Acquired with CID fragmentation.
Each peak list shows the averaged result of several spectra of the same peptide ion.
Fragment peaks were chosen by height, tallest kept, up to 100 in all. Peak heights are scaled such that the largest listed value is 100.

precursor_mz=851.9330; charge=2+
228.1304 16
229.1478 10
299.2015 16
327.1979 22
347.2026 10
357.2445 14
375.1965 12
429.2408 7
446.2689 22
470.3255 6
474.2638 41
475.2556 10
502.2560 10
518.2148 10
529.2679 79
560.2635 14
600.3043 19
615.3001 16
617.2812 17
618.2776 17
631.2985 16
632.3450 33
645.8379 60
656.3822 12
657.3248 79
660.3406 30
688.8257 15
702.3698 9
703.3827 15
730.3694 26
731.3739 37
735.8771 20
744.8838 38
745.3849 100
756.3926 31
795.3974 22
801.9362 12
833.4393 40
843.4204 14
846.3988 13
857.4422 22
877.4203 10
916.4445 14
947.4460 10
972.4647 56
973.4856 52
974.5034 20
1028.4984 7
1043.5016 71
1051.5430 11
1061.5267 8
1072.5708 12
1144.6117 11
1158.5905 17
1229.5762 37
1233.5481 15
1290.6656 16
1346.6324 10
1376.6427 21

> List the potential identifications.
GGLVFWADTVGAPYIH
Probability: 99%
Alternatives: none found

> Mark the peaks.
- 228.1304: b3+
- 299.2015: a4+
- 327.1979: b4+
- 446.2689: a5+
- 474.2638: b5+
- 529.2679: y4+
- 600.3043: y5+
- 632.3450: a6+
- 657.3248: y6+
- 660.3406: b6+
- 688.8257: y12++
- 703.3827: a7+
- 731.3739: b7+
- 756.3926: y7+
- 846.3988: b8+
- 857.4422: y8+
- 947.4460: b9+
- 972.4647: y9+
- 1028.4984: b10-H2O+
- 1043.5016: y10+
- 1229.5762: y11+
- 1376.6427: y12+